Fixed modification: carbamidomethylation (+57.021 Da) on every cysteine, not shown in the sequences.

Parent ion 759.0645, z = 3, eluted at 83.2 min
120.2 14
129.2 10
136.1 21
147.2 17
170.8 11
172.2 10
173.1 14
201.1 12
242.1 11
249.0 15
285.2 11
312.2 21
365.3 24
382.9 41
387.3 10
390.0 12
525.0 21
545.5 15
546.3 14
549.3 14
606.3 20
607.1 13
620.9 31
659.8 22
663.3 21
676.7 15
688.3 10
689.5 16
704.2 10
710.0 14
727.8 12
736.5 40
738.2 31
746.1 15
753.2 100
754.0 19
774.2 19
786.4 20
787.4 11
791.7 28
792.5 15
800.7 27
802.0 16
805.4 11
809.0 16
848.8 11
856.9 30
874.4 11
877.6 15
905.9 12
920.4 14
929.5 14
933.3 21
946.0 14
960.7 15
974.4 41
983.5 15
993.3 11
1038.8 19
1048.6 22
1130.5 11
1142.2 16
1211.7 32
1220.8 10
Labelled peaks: imm. F 120.2; y1-H2O 129.2; imm. Y 136.1; y1 147.2; a2 172.2; b3-NH3 312.2; y3 365.3; y10++ 525.0; y5 549.3; y12++ 663.3; y13++ 736.5; p-H2O+++ 753.2; b7-H2O 786.4; y14++ 800.7; y15++ 856.9; y17++ 974.4; y18++ 1038.8; y10 1048.6; y11 1211.7
Matches:
1) QAEAYLQFLYGDKAQAIFAK [0.99]
Mods: none | Formula: C107H159N25O30 | Theoretical neutral mass: 2274.1685 Da | Explained intensity: 42% | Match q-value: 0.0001 | Residues whose order the peaks leave open: Q1-A2, A4-Y5, G11-Q15, A16-I17, F18-A19

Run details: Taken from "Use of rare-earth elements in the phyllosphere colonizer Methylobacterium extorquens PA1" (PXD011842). The sample material stems from Methylorubrum extorquens PA1. Sample conditions: strain: PA1; material: bacterial cells. The peptides come from proteins digested with trypsin. MS2 spectra: HCD, acquired on Orbitrap Fusion. The fragment scans are low resolution (about ±0.5 m/z).